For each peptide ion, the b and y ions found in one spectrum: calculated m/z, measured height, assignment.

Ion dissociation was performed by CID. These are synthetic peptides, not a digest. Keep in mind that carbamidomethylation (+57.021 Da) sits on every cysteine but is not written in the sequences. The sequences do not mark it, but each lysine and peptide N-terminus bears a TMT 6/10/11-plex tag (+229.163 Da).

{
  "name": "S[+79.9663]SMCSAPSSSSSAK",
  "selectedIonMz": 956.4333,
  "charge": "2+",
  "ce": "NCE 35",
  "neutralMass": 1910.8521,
  "mass": [376.276, 397.169, 447.313, 484.201, 490.267, 534.345, 615.241, 621.377, 649.316, 708.409, 758.353, 775.272, 795.441, 862.304, 882.473, 933.341, 979.526, 1050.563, 1137.595, 1297.625, 1428.666, 1515.698, 1536.591],
  "ab": [16, 7, 7, 2, 1, 7, 6, 10, 3, 8, 2, 8, 11, 14, 5, 9, 100, 21, 16, 11, 4, 9, 1],
  "ann": ["y1", "b1", "y2", "b2", "y8 2+", "y3", "b3", "y4", "y11 2+", "y5", "y13 2+", "b4", "y6", "b5", "y7", "b6", "y8", "y9", "y10", "y11", "y12", "y13", "b13"]
}

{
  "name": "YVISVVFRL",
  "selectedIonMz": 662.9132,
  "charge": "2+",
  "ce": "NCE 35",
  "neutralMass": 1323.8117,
  "mass": [288.203, 393.234, 435.271, 466.800, 492.302, 534.340, 597.366, 605.386, 633.408, 692.418, 720.440, 791.486, 833.524, 890.555, 932.593, 1037.623],
  "ab": [4, 45, 5, 1, 43, 9, 100, 31, 20, 22, 35, 39, 44, 60, 52, 12],
  "ann": ["y2", "b1", "y3", "y8 2+", "b2", "y4", "b8 2+", "b3", "y5", "b4", "y6", "b5", "y7", "b6", "y8", "b7"]
}

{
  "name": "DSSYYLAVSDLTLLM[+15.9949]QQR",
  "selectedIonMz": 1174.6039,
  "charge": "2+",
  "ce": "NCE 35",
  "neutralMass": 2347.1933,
  "mass": [519.261, 682.325, 845.388, 958.472, 1018.571, 1029.509, 1128.578, 1133.598, 1215.609, 1220.630, 1319.699, 1330.636, 1390.736, 1443.720, 1503.820, 1544.768, 1666.883, 1770.936],
  "ab": [12, 38, 75, 100, 62, 100, 88, 88, 12, 50, 25, 100, 38, 25, 25, 12, 12, 12],
  "ann": ["b3", "b4", "b5", "b6", "y8", "b7", "b8", "y9", "b9", "y10", "y11", "b10", "y12", "b11", "y13", "b12", "y14", "b14"]
}

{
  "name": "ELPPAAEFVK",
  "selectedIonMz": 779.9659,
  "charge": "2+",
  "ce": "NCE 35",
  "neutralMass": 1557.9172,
  "mass": [359.213, 376.276, 472.297, 475.344, 495.795, 544.321, 569.350, 600.863, 622.413, 737.440, 751.455, 808.477, 822.492, 893.529, 937.519, 990.582, 1084.588, 1087.635, 1183.656, 1200.719],
  "ab": [38, 10, 45, 6, 1, 22, 5, 2, 13, 4, 7, 4, 6, 5, 8, 13, 4, 100, 9, 14],
  "ann": ["b1", "y1", "b2", "y2", "y7 2+", "y8 2+", "b3", "y9 2+", "y3", "b5", "y4", "b6", "y5", "y6", "b7", "y7", "b8", "y8", "b9", "y9"]
}

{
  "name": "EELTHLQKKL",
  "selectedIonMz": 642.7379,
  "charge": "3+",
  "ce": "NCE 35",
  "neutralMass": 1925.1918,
  "mass": [359.213, 420.227, 423.812, 476.769, 488.255, 489.360, 540.798, 544.384, 601.339, 612.913, 663.437, 702.387, 719.427, 719.979, 784.500, 839.446, 846.618, 898.056, 952.530, 974.676, 1080.589, 1087.760, 1224.819],
  "ab": [22, 21, 15, 9, 90, 37, 18, 100, 33, 64, 37, 36, 29, 50, 53, 41, 24, 1, 15, 21, 8, 8, 3],
  "ann": ["b1", "b5 2+", "y3 2+", "b6 2+", "b2", "y2", "b7 2+", "y5 2+", "b3", "y6 2+", "y7 2+", "b4", "b8 2+", "y8 2+", "y9 2+", "b5", "y3", "b9 2+", "b6", "y4", "b7", "y5", "y6"]
}

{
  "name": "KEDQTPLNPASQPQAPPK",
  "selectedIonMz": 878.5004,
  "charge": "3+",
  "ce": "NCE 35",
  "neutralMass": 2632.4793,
  "mass": [285.694, 358.739, 376.276, 416.252, 433.768, 473.328, 480.282, 497.798, 530.806, 570.381, 579.332, 587.428, 625.359, 635.874, 641.418, 682.380, 692.895, 716.471, 741.422, 769.477, 776.940, 787.449, 820.456, 831.498, 837.972, 866.530, 884.486, 902.002, 933.012, 959.556, 994.588, 997.041, 1024.036, 1032.560, 1060.604, 1081.086, 1081.620, 1152.657, 1249.710, 1270.741, 1363.753, 1384.784, 1552.874, 1639.906, 1767.964, 1802.996],
  "ab": [2, 2, 27, 16, 21, 9, 3, 3, 6, 86, 1, 1, 22, 12, 22, 2, 60, 2, 13, 8, 41, 10, 28, 18, 1, 100, 13, 2, 4, 4, 5, 30, 10, 61, 21, 3, 11, 1, 13, 11, 1, 30, 4, 4, 12, 2],
  "ann": ["y3 2+", "b2 2+", "y1", "b3 2+", "y6 2+", "y2", "b4 2+", "y7 2+", "b5 2+", "y3", "b6 2+", "b1", "y10 2+", "b7 2+", "y4", "y11 2+", "b8 2+", "b2", "b9 2+", "y5", "b10 2+", "y13 2+", "b11 2+", "b3", "y14 2+", "y6", "b12 2+", "y15 2+", "b13 2+", "b4", "y7", "b14 2+", "y17 2+", "b15 2+", "b5", "b16 2+", "y8", "y9", "y10", "b7", "y11", "b8", "b10", "b11", "b12", "y15"]
}